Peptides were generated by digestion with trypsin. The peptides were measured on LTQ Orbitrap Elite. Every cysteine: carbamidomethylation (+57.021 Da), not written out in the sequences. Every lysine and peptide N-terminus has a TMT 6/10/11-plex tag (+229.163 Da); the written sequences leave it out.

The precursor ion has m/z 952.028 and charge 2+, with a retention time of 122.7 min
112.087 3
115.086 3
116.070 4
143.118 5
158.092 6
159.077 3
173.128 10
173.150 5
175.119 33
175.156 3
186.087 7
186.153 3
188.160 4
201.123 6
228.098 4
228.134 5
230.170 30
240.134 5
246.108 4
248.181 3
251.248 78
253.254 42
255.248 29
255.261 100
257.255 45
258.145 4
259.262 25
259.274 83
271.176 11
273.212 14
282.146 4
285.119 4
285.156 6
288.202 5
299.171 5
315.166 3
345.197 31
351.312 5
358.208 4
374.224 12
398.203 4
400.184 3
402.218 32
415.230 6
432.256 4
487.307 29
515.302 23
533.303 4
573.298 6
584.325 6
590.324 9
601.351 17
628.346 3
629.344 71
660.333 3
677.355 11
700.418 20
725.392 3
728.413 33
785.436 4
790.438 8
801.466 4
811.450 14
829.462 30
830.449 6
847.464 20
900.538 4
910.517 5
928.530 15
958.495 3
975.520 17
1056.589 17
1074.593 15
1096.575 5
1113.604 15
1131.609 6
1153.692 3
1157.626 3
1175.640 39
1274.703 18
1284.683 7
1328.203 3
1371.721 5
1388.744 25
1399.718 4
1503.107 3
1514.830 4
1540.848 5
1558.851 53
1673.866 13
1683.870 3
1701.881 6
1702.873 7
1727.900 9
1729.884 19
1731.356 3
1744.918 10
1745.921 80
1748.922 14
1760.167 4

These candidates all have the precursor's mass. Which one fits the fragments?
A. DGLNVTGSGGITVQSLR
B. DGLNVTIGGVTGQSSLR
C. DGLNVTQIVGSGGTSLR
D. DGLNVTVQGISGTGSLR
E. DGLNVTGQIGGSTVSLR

D
b and y ions matched to peaks: 13 for A, 16 for B, 16 for C, 23 for D and 13 for E.

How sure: high
Marked peaks: 629.344 (b4), 1558.851 (y16), 1175.640 (y12), 728.413 (b5), 175.119 (y1), 402.218 (b2), 345.197 (b1), 829.462 (b6), 230.170 (intact tag), 487.307 (a3), 1388.744 (y14), 515.302 (b3), 847.464 (y9), 700.418 (a5), 1274.703 (y13), 601.351 (a4), 975.520 (y10), 1056.589 (b8), 928.530 (b7), 1074.593 (y11), 1113.604 (b9), 811.450 (b6-H2O), 374.224 (a2), 677.355 (y7), 271.176 (y2-NH3), 173.128 (VT-CO internal), 590.324 (y6), 790.438 (y8), 186.087 (QG internal), 285.156 (GLN internal), 201.123 (VT internal), 415.230 (y4-NH3), 573.298 (y6-NH3), 158.092 (y1-NH3), 288.202 (y2), 228.134 (LN internal), 1096.575 (b9-NH3), 1371.721 (y14-NH3), 1540.848 (y16-H2O), 240.134 (GIS-H2O internal), 299.171 (QGI internal), 910.517 (b7-H2O), 228.098 (SGT-H2O internal), 900.538 (a7), 533.303 (y5), 801.466 (a6), 258.145 (GIS internal), 358.208 (y3-NH3), 246.108 (SGT internal), 432.256 (y4), 660.333 (y7-NH3), 958.495 (y10-NH3), 315.166 (NVT internal), 112.087 (R-NH3 immonium), 1157.626 (y12-H2O), 159.077 (GT internal)